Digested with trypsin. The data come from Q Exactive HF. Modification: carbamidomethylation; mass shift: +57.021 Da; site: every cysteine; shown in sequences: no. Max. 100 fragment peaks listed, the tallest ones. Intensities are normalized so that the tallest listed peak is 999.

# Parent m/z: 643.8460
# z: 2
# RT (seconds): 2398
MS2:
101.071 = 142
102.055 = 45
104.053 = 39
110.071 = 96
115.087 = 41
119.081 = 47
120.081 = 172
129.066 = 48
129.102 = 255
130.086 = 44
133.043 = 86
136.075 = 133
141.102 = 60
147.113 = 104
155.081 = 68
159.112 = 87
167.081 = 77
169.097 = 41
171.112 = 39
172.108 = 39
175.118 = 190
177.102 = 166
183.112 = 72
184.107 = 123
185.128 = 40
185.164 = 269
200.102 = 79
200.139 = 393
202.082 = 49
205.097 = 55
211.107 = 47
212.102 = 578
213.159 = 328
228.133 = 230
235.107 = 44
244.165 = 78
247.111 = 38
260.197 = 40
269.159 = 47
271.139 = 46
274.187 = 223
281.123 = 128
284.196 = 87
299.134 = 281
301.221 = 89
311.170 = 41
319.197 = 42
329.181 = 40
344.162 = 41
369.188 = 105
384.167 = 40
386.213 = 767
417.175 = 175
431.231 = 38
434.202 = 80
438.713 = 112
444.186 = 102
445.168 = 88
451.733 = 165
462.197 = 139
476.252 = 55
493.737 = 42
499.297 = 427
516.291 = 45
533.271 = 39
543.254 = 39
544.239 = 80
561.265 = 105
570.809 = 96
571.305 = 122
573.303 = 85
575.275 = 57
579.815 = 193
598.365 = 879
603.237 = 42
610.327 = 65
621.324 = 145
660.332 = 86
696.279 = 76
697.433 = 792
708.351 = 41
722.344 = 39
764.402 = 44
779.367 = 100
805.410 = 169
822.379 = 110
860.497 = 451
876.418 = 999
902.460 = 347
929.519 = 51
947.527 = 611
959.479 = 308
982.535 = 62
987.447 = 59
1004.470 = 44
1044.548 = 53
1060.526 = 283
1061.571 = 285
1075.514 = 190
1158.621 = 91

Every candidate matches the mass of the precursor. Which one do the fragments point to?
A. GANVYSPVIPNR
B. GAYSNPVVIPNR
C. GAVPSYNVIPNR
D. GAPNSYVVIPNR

D, which is GAPNSYVVIPNR. The b and y ion matches total 7 for A, 8 for B, 9 for C and 11 for D.

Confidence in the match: high
Ion assignments:
- 175.118: y(1)
- 386.213: y(3)
- 499.297: y(4)
- 598.365: y(5)
- 697.433: y(6)
- 860.497: y(7)
- 947.527: y(8)
- 1061.571: y(9)
- 1158.621: y(10)
- 579.815: y(10)++
- 129.066: b(2)
- 369.188: y(3)-NH3
- 929.519: y(8)-H2O
- 1044.548: y(9)-NH3
- 570.809: y(10)-H2O++
- 571.305: y(10)-NH3++
- 101.071: a(2)
- 281.123: int PNS-H2O
- 299.134: int PNS
- 462.197: int PNSY
- 561.265: int PNSYV
- 660.332: int PNSYVV
- 136.075: imm(Y)